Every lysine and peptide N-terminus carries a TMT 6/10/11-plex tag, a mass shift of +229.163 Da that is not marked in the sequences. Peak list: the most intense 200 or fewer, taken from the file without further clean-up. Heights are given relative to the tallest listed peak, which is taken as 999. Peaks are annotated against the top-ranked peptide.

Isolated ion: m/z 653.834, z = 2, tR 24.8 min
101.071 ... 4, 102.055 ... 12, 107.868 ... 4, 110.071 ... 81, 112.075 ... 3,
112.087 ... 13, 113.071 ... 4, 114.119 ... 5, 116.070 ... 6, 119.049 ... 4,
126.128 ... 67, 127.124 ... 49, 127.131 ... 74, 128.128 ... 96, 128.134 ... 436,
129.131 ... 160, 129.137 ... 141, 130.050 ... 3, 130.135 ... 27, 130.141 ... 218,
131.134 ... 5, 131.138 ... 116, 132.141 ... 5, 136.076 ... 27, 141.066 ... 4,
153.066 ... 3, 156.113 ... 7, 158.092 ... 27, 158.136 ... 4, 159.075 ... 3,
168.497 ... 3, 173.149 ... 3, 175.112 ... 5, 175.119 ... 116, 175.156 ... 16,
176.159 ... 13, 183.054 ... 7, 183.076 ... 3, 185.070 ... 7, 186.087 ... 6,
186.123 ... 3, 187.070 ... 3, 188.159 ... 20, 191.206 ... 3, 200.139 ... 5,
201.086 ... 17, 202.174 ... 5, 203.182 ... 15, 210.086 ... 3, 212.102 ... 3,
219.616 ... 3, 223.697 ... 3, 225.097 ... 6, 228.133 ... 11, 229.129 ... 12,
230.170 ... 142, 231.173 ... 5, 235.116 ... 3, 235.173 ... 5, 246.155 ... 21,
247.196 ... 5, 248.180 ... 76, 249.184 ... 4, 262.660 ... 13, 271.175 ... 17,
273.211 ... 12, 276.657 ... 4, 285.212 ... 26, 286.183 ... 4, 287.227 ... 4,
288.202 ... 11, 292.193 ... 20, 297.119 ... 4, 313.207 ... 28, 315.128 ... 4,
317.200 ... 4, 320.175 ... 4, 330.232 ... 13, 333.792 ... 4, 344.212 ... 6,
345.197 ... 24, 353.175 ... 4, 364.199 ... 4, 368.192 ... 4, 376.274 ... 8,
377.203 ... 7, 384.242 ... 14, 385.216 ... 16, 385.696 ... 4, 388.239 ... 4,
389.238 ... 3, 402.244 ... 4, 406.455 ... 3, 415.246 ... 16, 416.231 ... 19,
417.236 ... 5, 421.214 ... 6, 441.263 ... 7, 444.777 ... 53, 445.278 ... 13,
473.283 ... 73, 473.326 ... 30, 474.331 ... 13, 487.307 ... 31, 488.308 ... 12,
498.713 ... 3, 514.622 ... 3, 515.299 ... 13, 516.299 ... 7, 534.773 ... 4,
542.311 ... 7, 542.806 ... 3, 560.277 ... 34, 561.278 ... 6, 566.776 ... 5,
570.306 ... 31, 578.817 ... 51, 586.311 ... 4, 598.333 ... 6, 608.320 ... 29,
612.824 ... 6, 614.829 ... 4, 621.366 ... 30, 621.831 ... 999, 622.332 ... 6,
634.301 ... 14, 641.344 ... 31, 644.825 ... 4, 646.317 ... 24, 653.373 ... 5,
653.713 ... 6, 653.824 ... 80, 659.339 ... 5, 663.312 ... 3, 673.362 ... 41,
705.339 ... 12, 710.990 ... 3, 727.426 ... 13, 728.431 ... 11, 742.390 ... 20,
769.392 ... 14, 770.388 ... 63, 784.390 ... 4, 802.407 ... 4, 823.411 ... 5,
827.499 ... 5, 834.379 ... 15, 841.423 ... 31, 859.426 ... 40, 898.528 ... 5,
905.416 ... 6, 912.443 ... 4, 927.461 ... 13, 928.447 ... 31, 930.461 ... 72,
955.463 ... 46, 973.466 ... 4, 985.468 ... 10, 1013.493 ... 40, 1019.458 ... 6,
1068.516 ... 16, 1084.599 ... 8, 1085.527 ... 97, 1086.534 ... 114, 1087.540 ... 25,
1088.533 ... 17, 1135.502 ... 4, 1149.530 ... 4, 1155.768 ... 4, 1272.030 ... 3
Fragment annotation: 175.119: y(1), 288.202: y(2), 402.244: y(3), 473.283: y(4), 673.362: y(6), 802.407: y(7), 859.426: y(8), 930.461: y(9), 377.203: b(1), 634.301: b(4), 705.339: b(5), 834.379: b(6), 905.416: b(7), 1019.458: b(8), 158.092: y(1)-NH3, 271.175: y(2)-NH3, 385.216: y(3)-NH3, 784.390: y(7)-H2O, 841.423: y(8)-H2O, 421.214: y(8)-H2O^2+, 912.443: y(9)-H2O, 384.242: b(2)-CH4SO, 441.263: b(3)-CH4SO, 570.306: b(4)-CH4SO, 641.344: b(5)-CH4SO, 770.388: b(6)-CH4SO, 955.463: b(8)-CH4SO, 621.831: precursor-CH4SO^2+, 644.825: precursor-H2O^2+, 102.055: immonium E, 112.087: immonium R-NH3, 230.170: cleaved tag, 126.128: reporter ion, 127.124: reporter ion, 127.131: reporter ion, 128.128: reporter ion, 128.134: reporter ion, 129.131: reporter ion, 129.137: reporter ion, 130.135: reporter ion, 130.141: reporter ion, 131.134: reporter ion, 131.138: reporter ion, 132.141: reporter ion isotope, 231.173: cleaved tag isotope, 622.332: precursor-CH4SO^2+ isotope
Top hit: M[+15.9949]AGEAEANLR - confident
Mods: oxidation on M1; Theoretical neutral mass: 1305.6550 Da; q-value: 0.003; Observed mass: 1305.653 Da; Order taken from the database: none

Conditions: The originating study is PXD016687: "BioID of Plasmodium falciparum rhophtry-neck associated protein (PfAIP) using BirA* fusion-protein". Derived from Plasmodium falciparum. The study characterises the rhoptry protein ARO and its interacting protein AIP in Plasmodium falciparum and their role in red blood cell invasion. Proximity biotinylation (DiQ-BioID) was used: parasites expressing PfAIP-2xFKBP-GFP and a mCherry-FRB-BirA* ligase were split into rapalog-treated and untreated cultures, biotinylated proteins were enriched and compared by TMT labelling. Sample conditions: material: schizont-infected erythrocytes; genotype: PfAIP-2xFKBP-GFP with mCherry-FRB-BirA* ligase; extract: streptavidin enrichment of biotinylated proteins; method: TMT labelling, nanoLC-MS/MS Q Exactive Plus, positive DDA; mixed samples: rapalog-treated and untreated. Proteins were subjected to digestion with trypsin.